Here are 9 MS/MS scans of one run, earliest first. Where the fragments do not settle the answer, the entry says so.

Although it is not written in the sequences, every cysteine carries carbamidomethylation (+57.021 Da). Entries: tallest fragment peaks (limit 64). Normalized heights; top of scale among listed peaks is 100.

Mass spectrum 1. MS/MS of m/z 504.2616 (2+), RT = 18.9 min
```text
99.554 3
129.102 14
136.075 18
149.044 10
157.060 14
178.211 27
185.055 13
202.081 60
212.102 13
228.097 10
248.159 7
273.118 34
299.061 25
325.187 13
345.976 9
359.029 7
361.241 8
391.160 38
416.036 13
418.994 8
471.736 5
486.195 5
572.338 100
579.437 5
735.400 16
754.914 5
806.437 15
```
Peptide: none found

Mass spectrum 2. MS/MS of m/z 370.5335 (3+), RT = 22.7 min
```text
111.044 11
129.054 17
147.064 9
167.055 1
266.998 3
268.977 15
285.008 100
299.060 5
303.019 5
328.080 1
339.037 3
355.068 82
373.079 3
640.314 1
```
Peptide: no confident match

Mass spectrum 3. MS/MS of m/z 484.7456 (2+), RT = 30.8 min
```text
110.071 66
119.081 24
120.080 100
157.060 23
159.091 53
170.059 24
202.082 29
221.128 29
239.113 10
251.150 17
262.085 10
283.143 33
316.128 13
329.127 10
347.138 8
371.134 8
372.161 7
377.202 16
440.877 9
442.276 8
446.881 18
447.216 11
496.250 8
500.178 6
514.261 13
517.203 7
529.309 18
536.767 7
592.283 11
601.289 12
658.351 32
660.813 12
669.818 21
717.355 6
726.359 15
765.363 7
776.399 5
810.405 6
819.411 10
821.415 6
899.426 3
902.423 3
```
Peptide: not identified
Some peaks fit a peptide that may have been co-isolated: SNWEAGNTFTCSVLHEGLHNHHTEK/6 at m/z 485.06, with 202.082 -> b(2), 377.202 -> y(3), 514.261 -> y(4), 517.203 -> b(4), 765.363 -> y(6), 902.423 -> y(7)

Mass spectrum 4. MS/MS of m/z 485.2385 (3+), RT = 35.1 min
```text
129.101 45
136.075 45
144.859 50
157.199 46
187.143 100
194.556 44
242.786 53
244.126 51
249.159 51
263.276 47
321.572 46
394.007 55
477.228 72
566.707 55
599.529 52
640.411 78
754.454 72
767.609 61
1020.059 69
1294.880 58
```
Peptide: none found

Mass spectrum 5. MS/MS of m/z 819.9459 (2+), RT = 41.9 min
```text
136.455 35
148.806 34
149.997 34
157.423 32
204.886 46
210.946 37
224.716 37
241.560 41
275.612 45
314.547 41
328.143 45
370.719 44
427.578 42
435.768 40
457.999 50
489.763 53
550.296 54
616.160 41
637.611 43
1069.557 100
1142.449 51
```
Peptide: not identified

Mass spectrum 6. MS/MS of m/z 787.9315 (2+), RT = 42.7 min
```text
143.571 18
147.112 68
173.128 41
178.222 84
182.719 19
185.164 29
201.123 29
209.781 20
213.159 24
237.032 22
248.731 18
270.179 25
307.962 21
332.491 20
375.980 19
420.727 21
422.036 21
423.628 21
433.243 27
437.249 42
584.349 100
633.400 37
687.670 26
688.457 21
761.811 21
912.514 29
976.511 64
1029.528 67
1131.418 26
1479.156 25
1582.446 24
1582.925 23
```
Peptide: LVGYITGTADPAQLR, probable
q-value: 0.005
Order not fixed by the main ion series: L1-V2, T6-D10, P11-R15
Fragment annotation: 584.349 -> y(5), 1029.528 -> y(10), 213.159 -> b(2), 270.179 -> b(3), 433.243 -> b(4), 185.164 -> a(2)

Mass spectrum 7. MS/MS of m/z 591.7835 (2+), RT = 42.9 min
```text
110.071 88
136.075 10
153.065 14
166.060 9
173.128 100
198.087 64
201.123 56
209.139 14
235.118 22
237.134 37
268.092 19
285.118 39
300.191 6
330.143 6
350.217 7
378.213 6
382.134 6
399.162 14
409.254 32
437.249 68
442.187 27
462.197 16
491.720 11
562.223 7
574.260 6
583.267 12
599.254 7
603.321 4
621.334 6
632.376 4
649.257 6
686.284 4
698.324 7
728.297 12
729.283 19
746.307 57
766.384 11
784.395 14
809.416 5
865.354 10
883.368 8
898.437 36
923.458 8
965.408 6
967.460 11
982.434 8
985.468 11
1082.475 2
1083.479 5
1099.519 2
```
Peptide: unidentified

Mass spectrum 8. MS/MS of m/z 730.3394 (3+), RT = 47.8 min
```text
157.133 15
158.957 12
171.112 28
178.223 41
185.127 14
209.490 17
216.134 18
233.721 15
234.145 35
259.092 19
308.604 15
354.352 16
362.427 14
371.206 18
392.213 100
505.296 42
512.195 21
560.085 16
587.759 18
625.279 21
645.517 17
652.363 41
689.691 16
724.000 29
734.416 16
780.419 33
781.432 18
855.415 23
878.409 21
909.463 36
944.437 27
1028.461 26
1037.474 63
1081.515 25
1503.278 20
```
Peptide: no peptide assigned

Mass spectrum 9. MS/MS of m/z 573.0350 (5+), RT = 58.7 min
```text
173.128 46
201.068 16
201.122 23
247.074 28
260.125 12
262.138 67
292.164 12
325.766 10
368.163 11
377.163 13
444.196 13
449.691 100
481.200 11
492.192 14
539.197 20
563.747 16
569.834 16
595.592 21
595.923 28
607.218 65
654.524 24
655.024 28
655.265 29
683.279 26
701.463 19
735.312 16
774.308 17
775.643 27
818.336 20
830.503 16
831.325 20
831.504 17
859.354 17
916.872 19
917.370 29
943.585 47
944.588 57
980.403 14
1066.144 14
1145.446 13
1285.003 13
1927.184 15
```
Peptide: no confident match

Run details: Biological source: Mycolicibacterium smegmatis. FLAG pull-downs were used to find interaction partners of the essential transcription factor CarD and of ApeB in Mycobacterium smegmatis. Eluates from CarD-FLAG, ApeB-FLAG and untagged wild-type strains were analysed at exponential and stationary growth phase, one run each. Proteolysis: trypsin. Acquired on Orbitrap Fusion Lumos with HCD.